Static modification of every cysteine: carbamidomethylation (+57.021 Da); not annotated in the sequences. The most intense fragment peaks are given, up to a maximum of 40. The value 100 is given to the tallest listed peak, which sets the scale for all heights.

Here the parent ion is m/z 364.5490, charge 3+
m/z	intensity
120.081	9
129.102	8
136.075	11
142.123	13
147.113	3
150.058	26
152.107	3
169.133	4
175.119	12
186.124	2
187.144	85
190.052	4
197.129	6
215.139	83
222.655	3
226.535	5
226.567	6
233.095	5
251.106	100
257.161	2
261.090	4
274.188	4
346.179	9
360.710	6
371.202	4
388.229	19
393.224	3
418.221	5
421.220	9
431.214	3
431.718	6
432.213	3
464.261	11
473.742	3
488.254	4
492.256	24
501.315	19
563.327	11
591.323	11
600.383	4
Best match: RTYAVINVR
Est. probability: 99%
Modifications: none; Elemental formula: C48H82N16O13; Monoisotopic mass: 1090.6247 Da; Protein's organism: Fervidobacterium pennivorans; Observed mass: 1090.625 Da; Order taken from the database: R1-Y3
Interpreted peaks: 136.075 is Y immonium, 175.119 is y1, 257.161 is y2-NH3, 274.188 is y2, 371.202 is y3-NH3, 388.229 is y3, 393.224 is a3, 421.220 is b3, 464.261 is a4, 492.256 is b4, 501.315 is y4, 563.327 is a5, 591.323 is b5, 600.383 is y5

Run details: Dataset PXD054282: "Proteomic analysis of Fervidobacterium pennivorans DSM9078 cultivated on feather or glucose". organism=Fervidobacterium pennivorans DSM 9078. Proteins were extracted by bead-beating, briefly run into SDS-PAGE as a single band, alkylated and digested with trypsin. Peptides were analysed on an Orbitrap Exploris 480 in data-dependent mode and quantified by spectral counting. Recorded for this sample: strain: DSM 9078; genome: CP003260. Proteins were subjected to digestion with trypsin. MS used: Orbitrap Exploris 480.